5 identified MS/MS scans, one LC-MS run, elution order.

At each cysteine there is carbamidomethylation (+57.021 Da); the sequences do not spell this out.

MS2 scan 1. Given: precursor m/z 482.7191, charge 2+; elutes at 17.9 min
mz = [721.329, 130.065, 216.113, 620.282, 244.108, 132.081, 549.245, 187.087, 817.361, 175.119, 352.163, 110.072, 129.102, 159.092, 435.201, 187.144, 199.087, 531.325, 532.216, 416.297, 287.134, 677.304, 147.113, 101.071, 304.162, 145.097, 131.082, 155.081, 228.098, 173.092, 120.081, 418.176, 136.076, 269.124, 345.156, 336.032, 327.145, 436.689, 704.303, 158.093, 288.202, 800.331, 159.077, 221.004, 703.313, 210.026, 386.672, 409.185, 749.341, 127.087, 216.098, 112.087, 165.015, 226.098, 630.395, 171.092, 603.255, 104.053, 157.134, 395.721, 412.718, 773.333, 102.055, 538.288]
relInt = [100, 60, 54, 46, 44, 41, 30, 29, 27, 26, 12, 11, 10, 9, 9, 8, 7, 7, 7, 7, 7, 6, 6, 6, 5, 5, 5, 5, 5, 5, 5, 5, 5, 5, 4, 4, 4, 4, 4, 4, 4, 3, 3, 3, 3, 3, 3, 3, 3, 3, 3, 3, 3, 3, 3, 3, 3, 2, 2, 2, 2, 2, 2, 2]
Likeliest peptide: GWTANMER
Certainty: almost certain, 99%
Theoretical neutral mass: 963.4233 Da
Annotated peaks: 175.119 -> y1; 304.162 -> y2; 435.201 -> y3; 549.245 -> y4; 620.282 -> y5; 721.329 -> y6; 244.108 -> b2; 345.156 -> b3; 158.093 -> y1-NH3; 287.134 -> y2-NH3; 418.176 -> y3-NH3; 532.216 -> y4-NH3; 603.255 -> y5-NH3; 703.313 -> y6-H2O; 704.303 -> y6-NH3; 352.163 -> y6-H2O++; 226.098 -> b2-H2O; 327.145 -> b3-H2O; 216.113 -> a2; 145.097 -> int. TA-CO; 155.081 -> int. TA-H2O; 173.092 -> int. TA; 102.055 -> E immonium; 104.053 -> M immonium; 112.087 -> R-NH3 immonium; 159.092 -> W immonium

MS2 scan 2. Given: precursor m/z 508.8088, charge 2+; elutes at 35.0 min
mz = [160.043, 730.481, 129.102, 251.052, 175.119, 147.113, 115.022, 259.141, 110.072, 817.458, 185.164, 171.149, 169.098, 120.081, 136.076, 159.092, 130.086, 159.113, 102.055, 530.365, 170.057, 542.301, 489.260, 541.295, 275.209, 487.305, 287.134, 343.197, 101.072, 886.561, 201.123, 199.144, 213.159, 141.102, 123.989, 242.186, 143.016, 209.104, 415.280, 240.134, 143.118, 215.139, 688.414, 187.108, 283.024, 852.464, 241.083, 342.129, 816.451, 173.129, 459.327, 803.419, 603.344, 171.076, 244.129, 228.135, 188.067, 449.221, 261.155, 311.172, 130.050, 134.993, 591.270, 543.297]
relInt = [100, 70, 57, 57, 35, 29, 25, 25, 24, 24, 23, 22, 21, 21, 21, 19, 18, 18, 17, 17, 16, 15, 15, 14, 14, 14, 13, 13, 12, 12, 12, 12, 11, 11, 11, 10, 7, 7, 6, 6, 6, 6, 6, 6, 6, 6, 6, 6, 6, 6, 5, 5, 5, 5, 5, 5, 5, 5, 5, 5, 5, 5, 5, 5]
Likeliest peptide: [+43.0058]-SGVSLAALKK
Certainty: highly likely, 85%
Theoretical neutral mass: 1015.6026 Da
Annotated peaks: 147.113 -> y1; 275.209 -> y2; 459.327 -> y4; 530.365 -> y5; 730.481 -> y7; 415.280 -> y8++; 886.561 -> y9; 188.067 -> b2; 287.134 -> b3; 129.102 -> y1-H2O; 130.086 -> y1-NH3; 170.057 -> b2-H2O; 259.141 -> a3; 244.129 -> int. GVS; 343.197 -> int. SLAA

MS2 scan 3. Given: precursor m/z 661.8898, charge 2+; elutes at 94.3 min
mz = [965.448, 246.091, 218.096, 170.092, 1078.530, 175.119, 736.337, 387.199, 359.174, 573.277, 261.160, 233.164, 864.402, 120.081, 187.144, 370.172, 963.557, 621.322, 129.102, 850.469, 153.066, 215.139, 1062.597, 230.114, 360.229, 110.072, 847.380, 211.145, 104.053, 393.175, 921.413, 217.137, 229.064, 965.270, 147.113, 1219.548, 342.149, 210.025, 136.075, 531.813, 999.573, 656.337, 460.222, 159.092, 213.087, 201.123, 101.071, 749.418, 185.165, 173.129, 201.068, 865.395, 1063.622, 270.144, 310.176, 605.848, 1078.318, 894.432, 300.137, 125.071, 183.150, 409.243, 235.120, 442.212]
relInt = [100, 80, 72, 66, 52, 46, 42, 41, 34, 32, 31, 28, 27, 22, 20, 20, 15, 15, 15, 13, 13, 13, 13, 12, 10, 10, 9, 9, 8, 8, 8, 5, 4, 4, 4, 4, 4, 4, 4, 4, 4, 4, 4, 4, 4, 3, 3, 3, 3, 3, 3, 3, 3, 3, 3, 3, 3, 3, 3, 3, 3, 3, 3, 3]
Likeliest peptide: LFVITKPDVYK
Certainty: highly likely, 95%
Theoretical neutral mass: 1321.7646 Da
Annotated peaks: 147.113 -> y1; 310.176 -> y2; 409.243 -> y3; 621.322 -> y5; 749.418 -> y6; 850.469 -> y7; 963.557 -> y8; 531.813 -> y9++; 261.160 -> b2; 360.229 -> b3; 129.102 -> y1-H2O; 233.164 -> a2; 120.081 -> F immonium; 136.075 -> Y immonium

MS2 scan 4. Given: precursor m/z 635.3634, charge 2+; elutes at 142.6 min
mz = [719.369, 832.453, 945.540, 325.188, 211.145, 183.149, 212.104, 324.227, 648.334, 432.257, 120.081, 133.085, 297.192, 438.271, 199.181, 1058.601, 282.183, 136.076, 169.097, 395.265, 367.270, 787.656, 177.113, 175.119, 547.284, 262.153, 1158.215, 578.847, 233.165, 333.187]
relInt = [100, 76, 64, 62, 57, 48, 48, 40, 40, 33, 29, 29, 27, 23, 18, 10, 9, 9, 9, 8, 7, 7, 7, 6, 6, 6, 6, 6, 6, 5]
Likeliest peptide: [+43.0058]-APILIATDVASR
Certainty: highly likely, 85%
Theoretical neutral mass: 1268.7089 Da
Annotated peaks: 175.119 -> y1; 262.153 -> y2; 333.187 -> y3; 432.257 -> y4; 547.284 -> y5; 648.334 -> y6; 719.369 -> y7; 832.453 -> y8; 945.540 -> y9; 212.104 -> b2; 325.188 -> b3; 438.271 -> b4; 297.192 -> a3; 183.149 -> int. PI-CO; 211.145 -> int. PI; 324.227 -> int. PIL

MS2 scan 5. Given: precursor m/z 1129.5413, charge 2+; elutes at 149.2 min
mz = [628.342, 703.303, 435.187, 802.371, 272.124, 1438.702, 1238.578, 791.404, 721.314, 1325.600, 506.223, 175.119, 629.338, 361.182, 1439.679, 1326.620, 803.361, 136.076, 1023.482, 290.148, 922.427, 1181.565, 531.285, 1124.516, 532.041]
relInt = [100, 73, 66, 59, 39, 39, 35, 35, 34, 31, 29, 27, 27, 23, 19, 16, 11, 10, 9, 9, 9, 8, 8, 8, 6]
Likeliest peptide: [+43.0058]-DLYANTVLSGGTTMYPGIADR
Certainty: highly likely, 90%
Theoretical neutral mass: 2257.0685 Da
Annotated peaks: 175.119 -> y1; 290.148 -> y2; 361.182 -> y3; 531.285 -> y5; 628.342 -> y6; 791.404 -> y7; 1023.482 -> y9; 1181.565 -> y11; 1238.578 -> y12; 1325.600 -> y13; 1438.702 -> y14; 272.124 -> b2; 435.187 -> b3; 506.223 -> b4; 721.314 -> b6; 703.303 -> b6-H2O; 802.371 -> b7-H2O; 803.361 -> b7-NH3; 136.076 -> Y immonium

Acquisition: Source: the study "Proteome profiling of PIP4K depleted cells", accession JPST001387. Organism: Homo sapiens. The sample: strain: U2OS; material: cells. The proteins had been digested by trypsin. Analysis was carried out on Q Exactive.